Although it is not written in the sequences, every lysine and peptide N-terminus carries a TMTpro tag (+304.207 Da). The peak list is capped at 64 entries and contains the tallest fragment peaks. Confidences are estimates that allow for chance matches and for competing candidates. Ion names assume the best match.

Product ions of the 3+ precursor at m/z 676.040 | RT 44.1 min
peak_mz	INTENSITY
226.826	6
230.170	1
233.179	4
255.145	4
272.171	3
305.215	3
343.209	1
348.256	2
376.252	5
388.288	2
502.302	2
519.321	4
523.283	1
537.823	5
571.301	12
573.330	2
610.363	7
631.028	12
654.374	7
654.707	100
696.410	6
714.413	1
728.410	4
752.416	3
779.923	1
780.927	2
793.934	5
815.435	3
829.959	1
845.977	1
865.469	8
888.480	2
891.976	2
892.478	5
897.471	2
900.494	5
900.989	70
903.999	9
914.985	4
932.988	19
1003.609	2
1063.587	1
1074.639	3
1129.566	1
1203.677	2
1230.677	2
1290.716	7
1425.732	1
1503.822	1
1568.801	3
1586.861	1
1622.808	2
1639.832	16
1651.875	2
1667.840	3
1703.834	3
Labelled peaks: 255.145 (y2-NH3) | 272.171 (y2) | 305.215 (intact tag) | 343.209 (y3) | 348.256 (a1) | 376.252 (b1) | 502.302 (y6 2+) | 523.283 (b2) | 537.823 (y7 2+) | 571.301 (y5) | 573.330 (b3-CH4SO) | 654.707 (prec-CH4SO 3+) | 728.410 (b8 2+) | 752.416 (y11 2+) | 1003.609 (y6) | 1074.639 (y7) | 1203.677 (y8) | 1290.716 (y9) | 1503.822 (y11) | 1586.861 (y12-CH4SO)
Call: AM(ox)NVSEAKPMAPR
Probability correct: 90%
Modified residues: oxidation on M2
Formula: C74[13C]14H150N20[15N]4O25S2
Explained intensity: 42%
Bond coverage: 9 of 12
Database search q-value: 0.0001
Organism: Bdellovibrio bacteriovorus

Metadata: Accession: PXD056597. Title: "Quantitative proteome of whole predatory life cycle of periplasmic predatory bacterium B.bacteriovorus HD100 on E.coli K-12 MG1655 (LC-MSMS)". Biological source: Bdellovibrio bacteriovorus HD100. The digesting enzyme was trypsin. Mass spectrometer: Orbitrap Fusion Lumos.